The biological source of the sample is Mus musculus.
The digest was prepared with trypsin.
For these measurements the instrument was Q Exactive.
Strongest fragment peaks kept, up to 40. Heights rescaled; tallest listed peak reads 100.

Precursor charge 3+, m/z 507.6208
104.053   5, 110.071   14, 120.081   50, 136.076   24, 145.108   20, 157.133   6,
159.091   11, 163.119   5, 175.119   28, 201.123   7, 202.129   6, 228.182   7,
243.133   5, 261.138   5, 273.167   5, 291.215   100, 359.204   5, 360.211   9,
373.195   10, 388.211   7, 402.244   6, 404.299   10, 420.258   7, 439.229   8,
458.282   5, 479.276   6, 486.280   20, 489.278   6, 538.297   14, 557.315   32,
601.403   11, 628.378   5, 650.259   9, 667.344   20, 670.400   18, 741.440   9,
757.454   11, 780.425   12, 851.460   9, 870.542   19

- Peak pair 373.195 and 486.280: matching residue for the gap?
  Observed difference: 113.085. Matching residue: leucine or isoleucine (L/I). Residue mass: 113.084.

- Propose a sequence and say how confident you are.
  [+144.1021]-NNIALALEVTYR (almost certain, 99%)

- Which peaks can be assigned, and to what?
  - 136.08: imm. Y
- 145.11: cleaved tag
- 175.12: y1
- 261.14: y4-NH3^2
- 373.20: b2
- 439.23: y3
- 458.28: a3
- 486.28: b3
- 538.30: y4
- 557.32: b4
- 667.34: y5
- 670.40: b5
- 741.44: b6
- 780.43: y6
- 851.46: y7

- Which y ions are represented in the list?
  y1, y3, y4, y5, y6 and y7.

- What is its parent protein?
  ATP synthase peripheral stalk subunit b, mitochondrial (Atp5pb, Q9CQQ7), residues 172 to 183.

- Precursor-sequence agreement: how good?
  Theoretical m/z = 507.6233, thus error = -4.9 ppm.